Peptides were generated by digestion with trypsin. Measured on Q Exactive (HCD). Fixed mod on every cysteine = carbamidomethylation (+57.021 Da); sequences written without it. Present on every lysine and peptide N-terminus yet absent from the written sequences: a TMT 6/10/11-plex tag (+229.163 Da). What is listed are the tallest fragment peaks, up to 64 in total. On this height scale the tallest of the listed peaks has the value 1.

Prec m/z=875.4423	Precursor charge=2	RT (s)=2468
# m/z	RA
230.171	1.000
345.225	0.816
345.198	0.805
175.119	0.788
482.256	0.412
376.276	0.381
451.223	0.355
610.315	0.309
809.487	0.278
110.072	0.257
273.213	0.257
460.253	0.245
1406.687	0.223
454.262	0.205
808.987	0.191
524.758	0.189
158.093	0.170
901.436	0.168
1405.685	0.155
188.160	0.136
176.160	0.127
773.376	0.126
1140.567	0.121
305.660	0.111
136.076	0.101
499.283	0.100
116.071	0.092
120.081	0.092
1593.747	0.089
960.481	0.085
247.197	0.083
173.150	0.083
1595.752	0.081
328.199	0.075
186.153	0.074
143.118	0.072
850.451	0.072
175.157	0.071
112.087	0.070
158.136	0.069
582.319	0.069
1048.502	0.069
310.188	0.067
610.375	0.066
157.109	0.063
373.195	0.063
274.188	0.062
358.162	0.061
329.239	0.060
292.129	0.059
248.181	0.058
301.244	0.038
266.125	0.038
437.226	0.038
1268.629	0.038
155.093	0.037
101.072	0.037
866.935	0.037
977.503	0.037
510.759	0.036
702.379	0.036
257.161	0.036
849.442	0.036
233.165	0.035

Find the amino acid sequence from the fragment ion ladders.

Precursor neutral mass is 1748.870 Da (m/z 875.4423, charge state 2+).

y ions: C-terminus first, starting mass water plus a proton (19.018):
y1 175.119: +156.101 = R
y2 274.188: +99.069 = V
y3 345.225: +71.037 = A
y4 460.253: +115.028 = D
y6 702.379: +242.126 = a gap consistent with E + L/I
y7 849.442: +147.063 = F
y8 977.503: +128.061 = Q
y9 1140.567: +163.064 = Y
y10 1268.629: +128.062 = Q
Intact peptide (MH+) less the final y ion: 481.25 = a gap consistent with D + H, after taking off the terminal +229.16

b series, N-terminal residue first, counted from a proton (1.007):
b1 345.198: +344.191 = D with the terminal +229.16
b2 482.256: +137.058 = H
b3 610.315: +128.059 = Q
b4 773.376: +163.061 = Y
b5 901.436: +128.060 = Q
b6 1048.502: +147.066 = F

So far the sequence reads DHQYQF(242.126 Da)DAVR, with masses in place of the unread parts.

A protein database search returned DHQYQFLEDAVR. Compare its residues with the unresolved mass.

LE weighs 242.127, for the gap of 242.126.
Its calculated mass is 1748.868 Da, and the precursor gives 1748.870.

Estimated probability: 0.99
Labelled peaks:
175.119,y1
274.188,y2
345.225,y3
460.253,y4
702.379,y6
849.442,y7
977.503,y8
1140.567,y9
1268.629,y10
345.198,b1
482.256,b2
610.315,b3
773.376,b4
901.436,b5
1048.502,b6
524.758,b6(2+)
157.109,y1-H2O
158.093,y1-NH3
257.161,y2-NH3
328.199,y3-NH3
960.481,y8-NH3
454.262,a2
582.319,a3
866.935,parent-NH3(2+)
266.125,internal-HQ
292.129,internal-QY
358.162,internal-LED
101.072,immonium Q
110.072,immonium H
112.087,immonium R-NH3
120.081,immonium F
136.076,immonium Y
230.171,intact tag